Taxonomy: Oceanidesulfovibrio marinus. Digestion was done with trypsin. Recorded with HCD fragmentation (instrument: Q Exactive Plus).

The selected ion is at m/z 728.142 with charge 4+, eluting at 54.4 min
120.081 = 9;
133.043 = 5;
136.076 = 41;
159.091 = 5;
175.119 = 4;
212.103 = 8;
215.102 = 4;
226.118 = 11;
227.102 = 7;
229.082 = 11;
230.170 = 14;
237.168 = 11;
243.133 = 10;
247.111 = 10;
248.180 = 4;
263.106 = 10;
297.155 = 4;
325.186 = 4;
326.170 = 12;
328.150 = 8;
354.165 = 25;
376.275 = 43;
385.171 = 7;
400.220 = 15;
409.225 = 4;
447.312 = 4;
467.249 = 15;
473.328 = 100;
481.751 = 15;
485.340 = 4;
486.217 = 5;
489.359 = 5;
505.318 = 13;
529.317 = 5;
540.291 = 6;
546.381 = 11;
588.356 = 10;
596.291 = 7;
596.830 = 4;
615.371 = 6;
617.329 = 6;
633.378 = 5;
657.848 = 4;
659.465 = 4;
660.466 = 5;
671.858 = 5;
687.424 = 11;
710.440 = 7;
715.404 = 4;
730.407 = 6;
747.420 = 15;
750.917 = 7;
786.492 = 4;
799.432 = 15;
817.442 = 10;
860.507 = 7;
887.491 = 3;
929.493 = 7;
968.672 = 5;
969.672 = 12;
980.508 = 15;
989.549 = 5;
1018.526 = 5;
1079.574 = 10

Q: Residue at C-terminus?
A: K = lysine.

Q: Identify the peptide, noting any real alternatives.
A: (tmt)-GLGC(cam)LSYVLGC(cam)PQAGTM(ox)IVVDPK(tmt) (98%)

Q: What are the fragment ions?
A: {"Imm-C(cam)": 133.043, "Imm-Y": 136.076, "VD internal": 215.102, "PQ internal": 226.118, "cleaved tag": 230.170, "y2^2": 237.168, "PQA internal": 297.155, "y1": 376.275, "y2": 473.328, "y3": 588.356, "b4": 617.329, "y4": 687.424, "b5": 730.407, "y12^2": 750.917, "y5": 786.492, "b6-H2O": 799.432, "b6": 817.442, "b7": 980.508, "b8": 1079.574}

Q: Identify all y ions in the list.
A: y1, y2, y3, y4, y5 and y12.

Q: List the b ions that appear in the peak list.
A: b4, b5, b6, b7 and b8.

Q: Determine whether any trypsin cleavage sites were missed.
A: None present.

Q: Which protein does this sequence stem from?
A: MBL fold metallo-hydrolase (E8L03_18580, A0ABX6NJG1), residues 10 to 32; number of other genes with the same peptide: 1.